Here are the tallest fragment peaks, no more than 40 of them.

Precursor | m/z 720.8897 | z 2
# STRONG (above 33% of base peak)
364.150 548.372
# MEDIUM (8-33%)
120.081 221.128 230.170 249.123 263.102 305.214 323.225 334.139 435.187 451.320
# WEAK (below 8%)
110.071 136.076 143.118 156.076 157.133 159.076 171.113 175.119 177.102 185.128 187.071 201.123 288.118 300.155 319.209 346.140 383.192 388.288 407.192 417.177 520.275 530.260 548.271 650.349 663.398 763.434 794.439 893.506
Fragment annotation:
y1 +K(+304.21)	451.32
y2 +P	548.37
y3 +D	663.40
y4 +M	794.44
y5 +V	893.51
b2 +TF	249.12
b3 +D	364.15
b4 +A	435.19
b5 +I	548.27
b3-H2O	346.14
b4-H2O	417.18
b5-H2O	530.26
a2	221.13
a4	407.19
a5	520.28
internal AI-CO	157.13
internal DA-CO	159.08
internal AI	185.13
internal DA	187.07
internal FD	263.10
internal DAI	300.16
internal FDA	334.14
F immonium	120.08
intact tag	305.21
Best match: TFDAIVMDPK(+304.21)
Match confidence: almost certain, 99%
Mods: a TMTpro tag on K10
Chemical formula: C59[13C]7H106N12[15N]2O19S
Error: -0.4 ppm
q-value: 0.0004
Source protein: Protein disulfide-isomerase A4 (Pdia4, P08003)
Residues: 527-536
Species: Mus musculus
Observed mass: 1439.765 Da

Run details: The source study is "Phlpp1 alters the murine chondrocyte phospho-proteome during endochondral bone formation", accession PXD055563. The sample was prepared from Mus musculus. Experimental condition: material: chondrocytes; extract: total protein (unenriched); fraction: 06. The digesting enzyme was trypsin. The experiment used Orbitrap Fusion Lumos as its mass spectrometer.